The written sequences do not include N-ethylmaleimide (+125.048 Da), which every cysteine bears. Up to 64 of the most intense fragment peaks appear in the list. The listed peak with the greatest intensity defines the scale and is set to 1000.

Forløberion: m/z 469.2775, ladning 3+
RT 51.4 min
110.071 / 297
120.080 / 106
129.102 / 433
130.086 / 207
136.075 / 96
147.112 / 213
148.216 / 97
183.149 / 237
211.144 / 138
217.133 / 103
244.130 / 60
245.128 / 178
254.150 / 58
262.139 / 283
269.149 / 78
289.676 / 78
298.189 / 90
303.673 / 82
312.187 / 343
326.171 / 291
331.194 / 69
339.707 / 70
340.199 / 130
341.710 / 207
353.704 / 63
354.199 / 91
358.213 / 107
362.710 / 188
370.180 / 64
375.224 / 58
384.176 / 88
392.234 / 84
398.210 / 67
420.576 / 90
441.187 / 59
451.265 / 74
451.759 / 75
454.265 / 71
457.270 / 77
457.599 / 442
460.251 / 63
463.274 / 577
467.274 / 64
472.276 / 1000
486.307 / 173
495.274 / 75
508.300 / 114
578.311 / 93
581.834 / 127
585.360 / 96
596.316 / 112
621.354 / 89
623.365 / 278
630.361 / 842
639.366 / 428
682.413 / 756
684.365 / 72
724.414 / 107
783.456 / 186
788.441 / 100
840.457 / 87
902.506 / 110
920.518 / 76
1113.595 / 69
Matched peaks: y1 +K = 147.112 | y2 +D = 262.139 | y3 +L = 375.224 | y4 +P = 472.276 | y5 +L = 585.360 | y6 +P = 682.413 | y6²⁺ = 341.710 | y7 +T = 783.456 | y7²⁺ = 392.234 | y8 +H = 920.518 | y11²⁺ +PFL = 639.366 | b4 = 486.307 | b5 +H = 623.365 | b5²⁺ = 312.187 | b6 +T = 724.414 | b6²⁺ = 362.710 | b11²⁺ = 630.361 | y1-H2O = 129.102 | y1-NH3 = 130.086 | y2-H2O = 244.130 | y4-H2O = 454.265 | y8-H2O = 902.506 | y8-H2O²⁺ = 451.759 | y9-H2O²⁺ = 508.300 | y10-H2O²⁺ = 581.834 | b5-NH3²⁺ = 303.673 | b6-H2O²⁺ = 353.704 | b6-NH3²⁺ = 354.199 | b11-H2O²⁺ = 621.354 | prec-H2O³⁺ = 463.274 | internal-PL-CO = 183.149 | internal-PL = 211.144 | internal-PF-CO = 217.133 | internal-PF = 245.128 | internal-PLD = 326.171 | internal-PFL = 358.213 | internal-PFLH = 495.274 | internal-PFLHT = 596.316 | immonium H = 110.071 | immonium F = 120.080
Suggested sequence: KPFLHTPLPLDK
Confidence: 0.99
Could also be: -
Mods: none
Monoisotopic mass: 1404.8129 Da
Mass error: -1.6 ppm
Explained intensity: 80%
Bond coverage: 9 of 11
Protein: glutamate-5-semialdehyde dehydrogenase (FGENESH: predicted gene_8.504, A0A0K3CIN0)
Residues: 448-459
Organism: Rhodotorula toruloides
Neutral mass: 1404.811 Da
Stretches of unproven order: P2-L4

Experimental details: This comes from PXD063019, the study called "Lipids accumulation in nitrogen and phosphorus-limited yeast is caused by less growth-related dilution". Organisms in this study: Yarrowia lipolytica and Rhodotorula toruloides. Proteins were cut into peptides with trypsin. The data were collected using HCD fragmentation.